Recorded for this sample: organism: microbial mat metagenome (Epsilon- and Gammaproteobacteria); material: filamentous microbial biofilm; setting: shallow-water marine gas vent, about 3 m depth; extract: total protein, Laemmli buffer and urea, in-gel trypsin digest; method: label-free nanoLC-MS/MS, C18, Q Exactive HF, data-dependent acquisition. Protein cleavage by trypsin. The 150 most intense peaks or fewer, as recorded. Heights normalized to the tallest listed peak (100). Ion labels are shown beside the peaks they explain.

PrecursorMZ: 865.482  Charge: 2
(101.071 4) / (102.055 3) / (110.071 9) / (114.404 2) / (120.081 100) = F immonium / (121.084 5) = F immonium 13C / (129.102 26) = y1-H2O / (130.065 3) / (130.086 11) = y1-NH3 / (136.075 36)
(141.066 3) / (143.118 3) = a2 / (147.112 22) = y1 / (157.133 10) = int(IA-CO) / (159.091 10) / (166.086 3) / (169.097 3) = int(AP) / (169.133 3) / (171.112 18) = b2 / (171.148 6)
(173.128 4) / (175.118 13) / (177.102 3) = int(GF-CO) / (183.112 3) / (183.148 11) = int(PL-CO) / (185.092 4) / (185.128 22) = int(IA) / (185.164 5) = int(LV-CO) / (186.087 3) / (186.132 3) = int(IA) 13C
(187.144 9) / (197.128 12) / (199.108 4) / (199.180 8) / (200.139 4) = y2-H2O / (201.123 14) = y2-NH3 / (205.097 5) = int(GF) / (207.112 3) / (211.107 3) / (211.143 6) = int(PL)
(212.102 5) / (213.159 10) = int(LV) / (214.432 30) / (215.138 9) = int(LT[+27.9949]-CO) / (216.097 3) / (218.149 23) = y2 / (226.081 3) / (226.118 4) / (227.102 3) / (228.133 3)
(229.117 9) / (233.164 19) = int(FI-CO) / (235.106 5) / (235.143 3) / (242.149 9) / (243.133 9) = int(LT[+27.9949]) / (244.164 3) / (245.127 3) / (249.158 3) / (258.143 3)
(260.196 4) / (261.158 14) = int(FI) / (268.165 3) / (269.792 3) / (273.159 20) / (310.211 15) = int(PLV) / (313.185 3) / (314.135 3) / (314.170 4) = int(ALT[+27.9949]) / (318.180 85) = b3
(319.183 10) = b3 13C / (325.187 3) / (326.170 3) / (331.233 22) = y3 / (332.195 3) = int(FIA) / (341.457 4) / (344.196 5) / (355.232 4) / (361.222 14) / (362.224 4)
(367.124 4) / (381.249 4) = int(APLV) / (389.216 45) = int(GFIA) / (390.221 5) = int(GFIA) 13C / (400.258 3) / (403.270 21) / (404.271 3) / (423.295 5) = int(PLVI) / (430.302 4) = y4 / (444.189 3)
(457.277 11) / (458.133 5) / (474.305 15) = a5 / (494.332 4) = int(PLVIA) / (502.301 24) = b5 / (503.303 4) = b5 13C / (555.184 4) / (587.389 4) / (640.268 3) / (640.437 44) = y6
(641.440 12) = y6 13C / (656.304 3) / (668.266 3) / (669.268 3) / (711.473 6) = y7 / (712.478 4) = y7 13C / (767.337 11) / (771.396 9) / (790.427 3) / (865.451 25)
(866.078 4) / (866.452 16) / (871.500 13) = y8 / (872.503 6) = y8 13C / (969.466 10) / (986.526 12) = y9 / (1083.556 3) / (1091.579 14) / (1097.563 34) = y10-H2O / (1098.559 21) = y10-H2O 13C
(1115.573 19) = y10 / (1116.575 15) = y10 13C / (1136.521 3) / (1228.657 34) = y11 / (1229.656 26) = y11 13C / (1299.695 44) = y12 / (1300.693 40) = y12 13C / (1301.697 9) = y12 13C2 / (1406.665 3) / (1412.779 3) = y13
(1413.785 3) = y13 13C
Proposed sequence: IGFIALT[+27.9949]DC[+57.0215]APLVIAK
Certainty: very likely
Modifications: formylation on T7 and carbamidomethylation on C9
Molecular formula: C80H132N18O22S
Calculated mass: 1728.9484 Da
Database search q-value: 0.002
Measured neutral mass: 1728.949 Da
Residues whose order the peaks leave open: I1-G2, P11-L12